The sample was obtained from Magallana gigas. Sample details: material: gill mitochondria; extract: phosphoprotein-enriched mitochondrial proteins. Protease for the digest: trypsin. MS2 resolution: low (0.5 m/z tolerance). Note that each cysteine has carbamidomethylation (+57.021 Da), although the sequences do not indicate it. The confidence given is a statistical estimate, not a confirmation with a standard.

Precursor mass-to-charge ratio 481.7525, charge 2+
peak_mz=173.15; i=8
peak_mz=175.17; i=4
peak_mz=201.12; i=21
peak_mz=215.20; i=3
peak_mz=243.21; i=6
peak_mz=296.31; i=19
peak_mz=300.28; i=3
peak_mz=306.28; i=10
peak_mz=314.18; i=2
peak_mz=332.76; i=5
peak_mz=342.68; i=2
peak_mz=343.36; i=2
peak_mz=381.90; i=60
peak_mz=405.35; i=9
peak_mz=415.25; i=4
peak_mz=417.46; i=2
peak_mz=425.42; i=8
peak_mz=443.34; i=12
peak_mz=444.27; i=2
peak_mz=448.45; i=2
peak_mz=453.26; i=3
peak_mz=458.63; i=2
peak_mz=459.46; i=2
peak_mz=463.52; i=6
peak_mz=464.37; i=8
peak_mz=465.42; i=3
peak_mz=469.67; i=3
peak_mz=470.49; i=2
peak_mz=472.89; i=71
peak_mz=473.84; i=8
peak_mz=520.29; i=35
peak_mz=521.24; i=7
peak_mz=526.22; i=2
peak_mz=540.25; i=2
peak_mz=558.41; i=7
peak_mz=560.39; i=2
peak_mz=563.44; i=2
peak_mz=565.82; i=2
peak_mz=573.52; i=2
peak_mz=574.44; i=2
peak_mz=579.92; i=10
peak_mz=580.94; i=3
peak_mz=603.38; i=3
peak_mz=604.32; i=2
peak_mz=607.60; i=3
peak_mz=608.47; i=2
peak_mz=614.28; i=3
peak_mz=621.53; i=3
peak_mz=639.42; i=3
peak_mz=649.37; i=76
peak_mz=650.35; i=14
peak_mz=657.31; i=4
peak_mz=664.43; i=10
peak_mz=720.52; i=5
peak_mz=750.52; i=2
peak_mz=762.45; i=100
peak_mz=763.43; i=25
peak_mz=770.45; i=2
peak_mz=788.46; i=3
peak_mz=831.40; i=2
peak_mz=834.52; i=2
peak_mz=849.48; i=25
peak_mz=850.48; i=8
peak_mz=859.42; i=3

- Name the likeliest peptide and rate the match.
  * LSIEDVMR (0.99)

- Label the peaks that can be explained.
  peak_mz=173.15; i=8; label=a2
peak_mz=175.17; i=4; label=y1
peak_mz=201.12; i=21; label=b2
peak_mz=215.20; i=3; label=?
peak_mz=243.21; i=6; label=?
peak_mz=296.31; i=19; label=b3-H2O
peak_mz=300.28; i=3; label=?
peak_mz=306.28; i=10; label=y2
peak_mz=314.18; i=2; label=b3
peak_mz=332.76; i=5; label=?
peak_mz=342.68; i=2; label=?
peak_mz=343.36; i=2; label=?
peak_mz=381.90; i=60; label=y6²⁺
peak_mz=405.35; i=9; label=y3
peak_mz=415.25; i=4; label=?
peak_mz=417.46; i=2; label=?
peak_mz=425.42; i=8; label=y7²⁺ or b4-H2O
peak_mz=443.34; i=12; label=b4
peak_mz=444.27; i=2; label=b4 isotope
peak_mz=448.45; i=2; label=?
peak_mz=453.26; i=3; label=?
peak_mz=458.63; i=2; label=?
peak_mz=459.46; i=2; label=?
peak_mz=463.52; i=6; label=?
peak_mz=464.37; i=8; label=?
peak_mz=465.42; i=3; label=?
peak_mz=469.67; i=3; label=?
peak_mz=470.49; i=2; label=?
peak_mz=472.89; i=71; label=p-H2O²⁺
peak_mz=473.84; i=8; label=?
peak_mz=520.29; i=35; label=y4
peak_mz=521.24; i=7; label=y4 isotope
peak_mz=526.22; i=2; label=?
peak_mz=540.25; i=2; label=b5-H2O
peak_mz=558.41; i=7; label=b5
peak_mz=560.39; i=2; label=?
peak_mz=563.44; i=2; label=?
peak_mz=565.82; i=2; label=?
peak_mz=573.52; i=2; label=?
peak_mz=574.44; i=2; label=?
peak_mz=579.92; i=10; label=?
peak_mz=580.94; i=3; label=?
peak_mz=603.38; i=3; label=?
peak_mz=604.32; i=2; label=?
peak_mz=607.60; i=3; label=?
peak_mz=608.47; i=2; label=?
peak_mz=614.28; i=3; label=?
peak_mz=621.53; i=3; label=?
peak_mz=639.42; i=3; label=b6-H2O
peak_mz=649.37; i=76; label=y5
peak_mz=650.35; i=14; label=y5 isotope
peak_mz=657.31; i=4; label=b6
peak_mz=664.43; i=10; label=?
peak_mz=720.52; i=5; label=?
peak_mz=750.52; i=2; label=?
peak_mz=762.45; i=100; label=y6
peak_mz=763.43; i=25; label=y6 isotope
peak_mz=770.45; i=2; label=b7-H2O
peak_mz=788.46; i=3; label=b7
peak_mz=831.40; i=2; label=y7-H2O
peak_mz=834.52; i=2; label=?
peak_mz=849.48; i=25; label=y7
peak_mz=850.48; i=8; label=y7 isotope
peak_mz=859.42; i=3; label=?

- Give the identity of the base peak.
  The peak at m/z 762.45 comes from y6, that is, the last 6 residues (IEDVMR), charge 1+.

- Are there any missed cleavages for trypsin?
  No, none.